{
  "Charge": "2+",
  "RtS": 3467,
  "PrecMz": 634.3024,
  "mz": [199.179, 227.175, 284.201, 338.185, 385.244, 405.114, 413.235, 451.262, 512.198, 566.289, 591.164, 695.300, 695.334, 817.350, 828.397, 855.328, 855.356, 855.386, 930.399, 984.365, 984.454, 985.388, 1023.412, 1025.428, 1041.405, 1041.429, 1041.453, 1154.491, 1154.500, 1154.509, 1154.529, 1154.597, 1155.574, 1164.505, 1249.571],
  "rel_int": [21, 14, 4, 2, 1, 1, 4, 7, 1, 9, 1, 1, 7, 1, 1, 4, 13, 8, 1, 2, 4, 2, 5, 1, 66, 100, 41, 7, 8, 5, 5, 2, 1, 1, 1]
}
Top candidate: IIGEC[Carbamidomethyl]EDLYR (99%)
Modifications: carbamidomethylation on C5; Monoisotopic mass: 1266.5914 Da; Error: -0.9 ppm; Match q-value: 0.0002; Order taken from the database: Y9-R10
Annotation: 199.179 -> a2+, 227.175 -> b2+, 284.201 -> b3+, 338.185 -> y2+, 385.244 -> a4+, 413.235 -> b4+, 451.262 -> y3+, 566.289 -> y4+, 695.334 -> y5+, 817.350 -> b7+, 855.356 -> y6+, 1023.412 -> y8-H2O+, 1041.429 -> y8+, 1154.509 -> y9+

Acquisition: Organism: Fasciola hepatica. Extracellular vesicles from 5 h adult worm excretory-secretory culture, concentrated by gravity flow dialysis (1000 kDa) and 0.2 µm filtered; in-solution trypsin digestion, C18 stage tip, nanoLC-ESI-MS/MS on Orbitrap Fusion, Mascot/Scaffold search. Sample conditions: material: extracellular vesicles from excretory-secretory products; time: adult stage, 5 h culture; extract: gravity flow dialysis isolation. Proteins were cut into peptides with trypsin.